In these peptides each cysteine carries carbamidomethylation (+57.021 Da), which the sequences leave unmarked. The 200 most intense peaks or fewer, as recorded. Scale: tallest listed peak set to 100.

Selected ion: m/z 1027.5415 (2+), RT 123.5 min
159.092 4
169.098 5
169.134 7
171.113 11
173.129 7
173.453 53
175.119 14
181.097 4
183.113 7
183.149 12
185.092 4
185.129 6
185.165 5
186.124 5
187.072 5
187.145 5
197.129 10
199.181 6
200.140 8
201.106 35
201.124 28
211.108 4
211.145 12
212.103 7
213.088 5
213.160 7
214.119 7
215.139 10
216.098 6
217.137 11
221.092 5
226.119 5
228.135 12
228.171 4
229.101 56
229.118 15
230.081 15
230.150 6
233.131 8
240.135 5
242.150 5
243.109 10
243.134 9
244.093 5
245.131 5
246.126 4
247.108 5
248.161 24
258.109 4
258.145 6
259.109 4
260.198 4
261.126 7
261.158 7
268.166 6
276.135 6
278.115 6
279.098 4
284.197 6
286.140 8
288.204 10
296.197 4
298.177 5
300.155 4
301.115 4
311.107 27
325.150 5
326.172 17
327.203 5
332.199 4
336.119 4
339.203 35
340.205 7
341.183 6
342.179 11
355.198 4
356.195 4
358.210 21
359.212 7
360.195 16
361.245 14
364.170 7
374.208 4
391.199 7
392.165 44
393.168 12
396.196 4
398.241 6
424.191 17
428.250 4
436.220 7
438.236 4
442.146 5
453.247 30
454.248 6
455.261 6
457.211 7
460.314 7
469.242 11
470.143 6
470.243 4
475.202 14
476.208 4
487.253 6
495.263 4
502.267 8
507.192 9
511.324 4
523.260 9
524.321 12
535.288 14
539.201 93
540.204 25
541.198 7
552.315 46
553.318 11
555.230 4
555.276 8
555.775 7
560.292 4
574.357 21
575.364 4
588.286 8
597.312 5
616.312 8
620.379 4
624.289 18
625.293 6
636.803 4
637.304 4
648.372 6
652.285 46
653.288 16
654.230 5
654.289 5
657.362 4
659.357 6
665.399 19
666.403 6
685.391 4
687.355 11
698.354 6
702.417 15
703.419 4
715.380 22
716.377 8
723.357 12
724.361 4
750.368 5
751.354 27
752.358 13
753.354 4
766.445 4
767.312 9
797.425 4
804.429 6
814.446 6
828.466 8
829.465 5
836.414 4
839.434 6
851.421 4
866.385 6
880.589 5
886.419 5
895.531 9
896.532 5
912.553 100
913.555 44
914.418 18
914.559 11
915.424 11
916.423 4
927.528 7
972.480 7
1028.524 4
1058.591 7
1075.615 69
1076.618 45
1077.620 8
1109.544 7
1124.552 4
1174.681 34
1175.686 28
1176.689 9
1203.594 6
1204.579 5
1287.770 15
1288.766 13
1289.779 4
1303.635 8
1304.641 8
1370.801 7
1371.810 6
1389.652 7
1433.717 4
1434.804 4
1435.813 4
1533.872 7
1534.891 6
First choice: DIPMYM[Oxidation]IVYPLQNVITK, 0.98
Modifications: oxidation on M6 | Calculated monoisotopic mass: 2053.0628 Da | Error: +2.7 ppm | Matched intensity: 52% | Protein match: ABC transporter, substrate-binding protein, family 5 (oppA3, D5RBV3) | Position in protein: 472-488 | Protein's organism: Fusobacterium nucleatum | Measured neutral mass: 2053.068 Da | Order taken from the database: D1-I2, P10-L11, T16-K17
Ion assignments: [(248.161, "y2"), (361.245, "y3"), (460.314, "y4"), (574.357, "y5"), (702.417, "y6"), (912.553, "y8"), (1075.615, "y9"), (1174.681, "y10"), (1287.770, "y11"), (1434.804, "y12"), (229.118, "b2"), (326.172, "b3"), (457.211, "b4"), (767.312, "b6"), (230.150, "y2-H2O"), (685.391, "y6-NH3"), (895.531, "y8-NH3"), (1058.591, "y9-NH3"), (1370.801, "y12-CH4SO"), (1533.872, "y13-CH4SO"), (211.108, "b2-H2O"), (201.124, "a2"), (298.177, "a3"), (327.203, "internal NVI"), (339.203, "internal PLQ"), (342.179, "internal QNV"), (356.195, "internal LQN"), (360.195, "internal M[Oxidation]IV"), (374.208, "internal YPL"), (392.165, "internal PMY"), (424.191, "internal YM[Oxidation]I"), (428.250, "internal NVIT"), (442.146, "internal MYM[Oxidation]"), (453.247, "internal PLQN"), (455.261, "internal LQNV"), (502.267, "internal YPLQ"), (523.260, "internal YM[Oxidation]IV"), (539.201, "internal PMYM[Oxidation]"), (552.315, "internal PLQNV"), (555.230, "internal MYM[Oxidation]I"), (652.285, "internal PMYM[Oxidation]I"), (665.399, "internal PLQNVI"), (751.354, "internal PMYM[Oxidation]IV"), (340.205, "internal PLQ iso1"), (393.168, "internal PMY iso1"), (454.248, "internal PLQN iso1"), (540.204, "internal PMYM[Oxidation] iso1"), (553.318, "internal PLQNV iso1"), (575.364, "y5 iso1"), (653.288, "internal PMYM[Oxidation]I iso1"), (654.289, "internal PMYM[Oxidation]I iso2"), (666.403, "internal PLQNVI iso1"), (703.419, "y6 iso1"), (752.358, "internal PMYM[Oxidation]IV iso1"), (896.532, "y8-NH3 iso1"), (913.555, "y8 iso1"), (914.559, "y8 iso2"), (1076.618, "y9 iso1"), (1077.620, "y9 iso2"), (1175.686, "y10 iso1"), (1176.689, "y10 iso2"), (1288.766, "y11 iso1"), (1289.779, "y11 iso2"), (1371.810, "y12-CH4SO iso1"), (1435.813, "y12 iso1")]

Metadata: The sample under study is from Fusobacterium nucleatum subsp. nucleatum ATCC 23726. Sample details: strain: ATCC 23726; material: cells; genome: NZ_CP028109.1. The enzyme used for digestion was trypsin. The instrument was Orbitrap Fusion, and the fragmentation method was HCD.